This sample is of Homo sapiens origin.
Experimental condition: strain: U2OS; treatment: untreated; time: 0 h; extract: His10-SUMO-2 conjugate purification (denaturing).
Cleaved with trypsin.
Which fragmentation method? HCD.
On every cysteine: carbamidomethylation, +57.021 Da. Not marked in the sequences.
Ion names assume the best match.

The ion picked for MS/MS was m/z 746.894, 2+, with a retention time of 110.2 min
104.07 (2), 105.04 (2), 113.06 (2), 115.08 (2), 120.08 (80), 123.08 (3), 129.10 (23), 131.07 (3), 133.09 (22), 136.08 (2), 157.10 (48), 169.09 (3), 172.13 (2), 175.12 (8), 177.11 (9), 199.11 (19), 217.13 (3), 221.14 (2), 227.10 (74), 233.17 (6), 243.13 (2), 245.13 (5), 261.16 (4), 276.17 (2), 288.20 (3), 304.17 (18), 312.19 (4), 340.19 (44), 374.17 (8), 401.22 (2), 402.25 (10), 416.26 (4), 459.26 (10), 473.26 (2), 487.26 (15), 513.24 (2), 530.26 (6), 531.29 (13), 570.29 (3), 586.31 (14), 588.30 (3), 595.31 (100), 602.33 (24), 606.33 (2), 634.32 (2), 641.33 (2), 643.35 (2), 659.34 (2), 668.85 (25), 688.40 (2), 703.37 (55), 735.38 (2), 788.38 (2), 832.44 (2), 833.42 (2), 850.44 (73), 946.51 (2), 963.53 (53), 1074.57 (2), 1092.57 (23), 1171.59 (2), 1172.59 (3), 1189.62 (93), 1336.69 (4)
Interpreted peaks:
175.12  y1 +R
288.20  y2 +L
402.25  y3 +N
531.29  y4 +E
602.33  y5 +A
703.37  y6 +T
850.44  y7 +F
963.53  y8 +L
1092.57  y9 +E
1189.62  y10 +P
595.31  y10++
1336.69  y11 +F
668.85  y11++
157.10  b1 +(carb)-L
304.17  b2 +F
401.22  b3 +P
530.26  b4 +E
643.35  b5 +L
832.44  y7-H2O
833.42  y7-NH3
473.26  y8-H2O++
1172.59  y10-NH3
586.31  y10-H2O++
129.10  a1
276.17  a2
199.11  internal PE-CO
217.13  internal FP-CO
227.10  internal PE
233.17  internal LF-CO
243.13  internal EL
245.13  internal FP
261.16  internal LF
340.19  internal PEL
374.17  internal FPE
487.26  internal FPEL
588.30  internal PELFT
659.34  internal PELFTA
120.08  F immonium
Call: (carb)-LFPELFTAENLR - 99%
Modified residues: carbamylation on the N-terminus | Theoretical neutral mass: 1491.7722 Da | Bond coverage: 11 of 11 | Order not shown by the fragments: none